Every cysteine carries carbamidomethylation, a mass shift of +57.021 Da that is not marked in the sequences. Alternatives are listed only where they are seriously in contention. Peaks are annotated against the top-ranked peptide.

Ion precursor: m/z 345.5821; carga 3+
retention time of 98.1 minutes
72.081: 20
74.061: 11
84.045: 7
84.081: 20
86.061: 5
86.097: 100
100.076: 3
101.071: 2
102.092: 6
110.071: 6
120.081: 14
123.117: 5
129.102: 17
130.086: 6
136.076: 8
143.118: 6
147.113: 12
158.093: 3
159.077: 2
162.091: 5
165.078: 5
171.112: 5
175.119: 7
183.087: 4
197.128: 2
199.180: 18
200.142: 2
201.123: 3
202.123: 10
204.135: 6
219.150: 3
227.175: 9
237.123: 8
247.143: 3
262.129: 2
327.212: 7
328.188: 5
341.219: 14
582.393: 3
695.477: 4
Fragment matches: 147.113: y1 | 74.061: y1^2+ | 341.219: y3 | 171.112: y3^2+ | 582.393: y5 | 695.477: y6 | 227.175: b2 | 129.102: y1-H2O | 130.086: y1-NH3 | 199.180: a2 | 84.081: immonium K-NH3 | 86.097: immonium L/I
Leading candidate: ILLLLKPPK
ID confidence: high, 98%
Elemental formula: C52H95N11O10; Theoretical neutral mass: 1033.7263 Da; Precursor error: -1.8 ppm; Explained intensity: 58%; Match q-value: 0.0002; Source protein: Anion exchange protein (SLC4A1, A0A674GI78); Position in protein: 866-874; Neutral mass: 1033.724 Da

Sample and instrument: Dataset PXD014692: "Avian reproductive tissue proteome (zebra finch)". Derived from Taeniopygia guttata. Gonads dounced in RIPA buffer, 150 µg protein run on NuPAGE gel, 4 molecular-weight fractions per sample, in-gel trypsin digestion, StageTip desalting; EASY-nLC 1200 C18 215-min gradient, Q Exactive HF Top20 DDA, MaxQuant LFQ. The digest was prepared with trypsin. Precursors were fragmented using HCD.